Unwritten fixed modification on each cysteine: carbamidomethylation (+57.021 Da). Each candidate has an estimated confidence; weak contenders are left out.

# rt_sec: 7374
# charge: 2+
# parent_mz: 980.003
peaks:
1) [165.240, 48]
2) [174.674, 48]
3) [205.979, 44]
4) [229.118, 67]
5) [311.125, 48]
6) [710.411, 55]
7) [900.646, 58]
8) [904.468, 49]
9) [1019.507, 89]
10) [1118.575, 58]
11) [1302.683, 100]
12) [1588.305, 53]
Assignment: DLADELALVDVMEDK[Acetyl]LK (0.65); alternatively DLADELALVDVMEDKLK[Acetyl] (0.20)
Protein: L-lactate dehydrogenase A chain (Ldha, P06151); Position in protein: 43-59; Taxon: Mus musculus; Observed mass: 1957.991 Da
Matched peaks (best match):
| m/z | ion |
|---|---|
| 1019.51 | y8 |
| 229.12 | b2 |
| 1118.58 | y9 |

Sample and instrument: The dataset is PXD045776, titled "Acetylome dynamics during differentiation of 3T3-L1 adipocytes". Origin (species): Mus musculus. Protein cleavage by trypsin. Instrument used: Q Exactive HF.